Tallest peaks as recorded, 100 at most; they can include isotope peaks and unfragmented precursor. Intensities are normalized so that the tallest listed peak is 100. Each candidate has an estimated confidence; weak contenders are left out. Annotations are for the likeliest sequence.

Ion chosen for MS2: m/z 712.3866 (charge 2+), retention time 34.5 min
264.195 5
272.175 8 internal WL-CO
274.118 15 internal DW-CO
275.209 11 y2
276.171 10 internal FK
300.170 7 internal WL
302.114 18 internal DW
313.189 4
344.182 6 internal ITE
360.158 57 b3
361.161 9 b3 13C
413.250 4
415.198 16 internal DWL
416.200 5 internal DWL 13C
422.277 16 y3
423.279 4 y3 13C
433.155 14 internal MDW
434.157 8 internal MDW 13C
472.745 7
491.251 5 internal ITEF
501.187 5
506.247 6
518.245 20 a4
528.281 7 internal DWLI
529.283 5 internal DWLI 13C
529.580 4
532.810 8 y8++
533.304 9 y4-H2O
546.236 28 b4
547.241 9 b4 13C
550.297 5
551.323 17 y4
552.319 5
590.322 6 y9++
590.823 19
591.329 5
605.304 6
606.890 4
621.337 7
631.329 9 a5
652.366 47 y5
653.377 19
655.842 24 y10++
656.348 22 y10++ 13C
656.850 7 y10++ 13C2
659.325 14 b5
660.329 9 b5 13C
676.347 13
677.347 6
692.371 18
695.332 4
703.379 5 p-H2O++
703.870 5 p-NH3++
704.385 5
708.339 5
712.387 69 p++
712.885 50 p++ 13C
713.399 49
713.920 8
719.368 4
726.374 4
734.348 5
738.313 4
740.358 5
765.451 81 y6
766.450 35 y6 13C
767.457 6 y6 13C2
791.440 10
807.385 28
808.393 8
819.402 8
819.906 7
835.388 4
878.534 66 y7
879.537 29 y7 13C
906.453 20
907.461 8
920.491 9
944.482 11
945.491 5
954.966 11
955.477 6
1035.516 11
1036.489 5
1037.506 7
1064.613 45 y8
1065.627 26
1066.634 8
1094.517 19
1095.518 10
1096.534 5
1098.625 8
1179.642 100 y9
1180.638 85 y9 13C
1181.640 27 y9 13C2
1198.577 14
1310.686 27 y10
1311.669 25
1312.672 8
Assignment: IMDWLITEFKK
Confidence in the match: 0.99
Runners-up: none close
PTMs: none; Theoretical neutral mass: 1422.7581 Da; Cleavages seen: 9 of 10; Organism: Myxococcus xanthus; Order not fixed by the main ion series: none
Likely also present: LNYDEVAAFLDR [z=2] - y4 550.30, y5 621.34, y6 692.37, y7 791.44, y9 1035.52, y10 1198.58

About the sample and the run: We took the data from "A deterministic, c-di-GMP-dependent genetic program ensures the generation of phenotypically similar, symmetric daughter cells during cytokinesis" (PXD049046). The origin of the sample is Myxococcus xanthus. Experimental condition: material: cells; treatment: biotin 100 µM and cephalexin 35 µg/ml; time: 4 h; medium: 1% CTT liquid medium; extract: streptavidin enrichment of biotinylated proteins, on-bead tryptic digest. The proteins underwent trypsin digestion. Peptides were fragmented with HCD and the spectra were recorded on Orbitrap Exploris 480.